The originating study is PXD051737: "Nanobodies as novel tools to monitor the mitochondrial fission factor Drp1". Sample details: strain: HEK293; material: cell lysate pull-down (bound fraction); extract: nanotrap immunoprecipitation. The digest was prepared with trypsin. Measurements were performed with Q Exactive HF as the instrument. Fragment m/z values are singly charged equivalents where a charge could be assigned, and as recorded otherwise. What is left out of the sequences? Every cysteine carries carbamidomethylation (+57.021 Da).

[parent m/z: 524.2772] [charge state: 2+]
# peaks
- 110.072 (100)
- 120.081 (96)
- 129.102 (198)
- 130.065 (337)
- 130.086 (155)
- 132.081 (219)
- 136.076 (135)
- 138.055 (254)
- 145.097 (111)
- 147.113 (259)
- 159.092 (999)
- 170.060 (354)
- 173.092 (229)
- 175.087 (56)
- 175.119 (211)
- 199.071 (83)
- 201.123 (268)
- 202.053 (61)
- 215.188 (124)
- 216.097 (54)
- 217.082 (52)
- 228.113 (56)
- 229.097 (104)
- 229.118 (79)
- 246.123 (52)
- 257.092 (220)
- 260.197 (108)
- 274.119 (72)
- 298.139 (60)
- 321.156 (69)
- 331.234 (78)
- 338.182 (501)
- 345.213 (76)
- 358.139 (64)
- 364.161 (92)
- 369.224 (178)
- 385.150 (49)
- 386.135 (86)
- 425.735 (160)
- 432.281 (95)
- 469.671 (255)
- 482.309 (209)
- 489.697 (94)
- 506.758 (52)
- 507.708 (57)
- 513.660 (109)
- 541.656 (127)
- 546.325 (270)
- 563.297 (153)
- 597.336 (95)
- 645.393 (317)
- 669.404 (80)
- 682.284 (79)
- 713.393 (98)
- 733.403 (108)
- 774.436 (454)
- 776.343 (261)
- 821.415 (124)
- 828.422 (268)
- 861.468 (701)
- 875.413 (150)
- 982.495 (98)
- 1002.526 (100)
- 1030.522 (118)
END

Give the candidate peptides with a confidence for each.
WSEVNTAIK
Probability correct: 99%

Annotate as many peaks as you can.
y1-H2O 129.10, y1-NH3 130.09, y1 147.11, immonium W 159.09, a2 246.12, y2 260.20, b2 274.12, y3 331.23, b3-H2O 385.15, y4 432.28, y5 546.33, y6 645.39, y7 774.44, y8 861.47